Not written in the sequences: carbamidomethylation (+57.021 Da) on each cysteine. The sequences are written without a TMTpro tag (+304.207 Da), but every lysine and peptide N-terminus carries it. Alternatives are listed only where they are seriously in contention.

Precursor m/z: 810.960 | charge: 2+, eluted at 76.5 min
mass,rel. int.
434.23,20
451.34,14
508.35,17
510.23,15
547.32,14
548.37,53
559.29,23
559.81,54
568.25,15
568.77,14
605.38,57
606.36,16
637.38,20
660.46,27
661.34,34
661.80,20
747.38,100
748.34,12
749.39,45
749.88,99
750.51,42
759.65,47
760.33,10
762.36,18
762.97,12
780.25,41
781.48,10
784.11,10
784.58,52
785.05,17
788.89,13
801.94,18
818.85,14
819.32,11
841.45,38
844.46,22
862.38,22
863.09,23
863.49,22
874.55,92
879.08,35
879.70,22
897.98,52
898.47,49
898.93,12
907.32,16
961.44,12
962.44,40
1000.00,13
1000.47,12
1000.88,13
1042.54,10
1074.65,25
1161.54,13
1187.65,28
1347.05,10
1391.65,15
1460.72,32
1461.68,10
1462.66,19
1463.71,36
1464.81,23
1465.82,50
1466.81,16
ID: ELLVDTGELTAR
P(correct): 99%
Molecular formula: C64[13C]7H122N16[15N]2O24
Matched intensity: 26%
Protein match: N-formylglutamate deformylase (KY5_5280, A0A291QFG4)
Measured neutral mass: 1619.905 Da
Order not shown by the fragments: T6-E8, L9-R12
Fragment ions:
- b1, 434.23
- b2, 547.32
- b3, 660.46
- y7, 747.38
- y7 iso1, 748.34
- b4, 759.65
- prec-18^2, 801.94
- y8-18, 844.46
- y8, 862.38
- b5, 874.55
- y9, 961.44
- y10, 1074.65
- b8, 1161.54
- y11, 1187.65

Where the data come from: Taxon: Streptomyces formicae. Sample conditions: material: whole-cell biomass; medium: SFM agar; time: 5 days growth. Enzyme: trypsin. For these measurements the instrument was Orbitrap Eclipse and fragmentation was done by CID. Expect fragment mass errors of up to 0.5 m/z.